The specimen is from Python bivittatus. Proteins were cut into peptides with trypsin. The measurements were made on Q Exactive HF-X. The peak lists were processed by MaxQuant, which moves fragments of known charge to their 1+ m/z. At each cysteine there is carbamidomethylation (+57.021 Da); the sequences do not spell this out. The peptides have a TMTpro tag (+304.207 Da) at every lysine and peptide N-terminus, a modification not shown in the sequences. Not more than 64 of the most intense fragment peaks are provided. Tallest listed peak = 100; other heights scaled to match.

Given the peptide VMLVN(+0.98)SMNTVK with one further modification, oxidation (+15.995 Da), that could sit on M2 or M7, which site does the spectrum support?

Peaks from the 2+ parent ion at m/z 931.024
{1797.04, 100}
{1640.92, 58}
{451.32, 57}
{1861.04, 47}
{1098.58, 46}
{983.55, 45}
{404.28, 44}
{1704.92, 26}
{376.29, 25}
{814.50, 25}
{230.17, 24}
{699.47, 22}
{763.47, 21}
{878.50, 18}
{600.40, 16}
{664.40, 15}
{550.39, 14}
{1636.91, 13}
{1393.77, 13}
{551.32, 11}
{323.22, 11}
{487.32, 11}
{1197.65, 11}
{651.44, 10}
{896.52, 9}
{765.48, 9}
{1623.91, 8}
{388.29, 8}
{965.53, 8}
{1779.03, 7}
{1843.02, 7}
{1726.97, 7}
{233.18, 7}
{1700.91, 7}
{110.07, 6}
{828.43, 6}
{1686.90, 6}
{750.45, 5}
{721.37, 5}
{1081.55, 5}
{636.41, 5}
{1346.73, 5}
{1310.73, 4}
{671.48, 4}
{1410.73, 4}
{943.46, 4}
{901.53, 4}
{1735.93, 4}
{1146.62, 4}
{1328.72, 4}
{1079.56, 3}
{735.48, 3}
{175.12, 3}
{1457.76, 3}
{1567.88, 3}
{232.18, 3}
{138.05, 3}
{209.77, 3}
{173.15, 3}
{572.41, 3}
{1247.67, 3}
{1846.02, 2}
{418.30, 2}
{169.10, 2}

Agreement with b4 at 763.47, y6 at 983.55 and y7 at 1098.58 is found for M2 but not for M7. The site is M2: VM(+15.99)LVN(+0.98)SMNTVK.

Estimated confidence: very high
Peaks accounted for: 451.32: y1 | 550.39: y2 | 651.44: y3 | 765.48: y4 | 896.52: y5 | 983.55: y6 | 1098.58: y7 | 1197.65: y8 | 1310.73: y9 | 1457.76: y10 | 404.28: b1 | 551.32: b2 | 664.40: b3 | 763.47: b4 | 878.50: b5 | 965.53: b6 | 1410.73: b10 | 1081.55: y7-NH3 | 1393.77: y10-CH4SO | 487.32: b2-CH4SO | 600.40: b3-CH4SO | 699.47: b4-CH4SO | 814.50: b5-CH4SO | 901.53: b6-CH4SO | 1146.62: b8-CH4SO | 1247.67: b9-CH4SO | 1346.73: b10-CH4SO | 376.29: a1 | 636.41: a3 | 735.48: a4 | 1861.04: precursor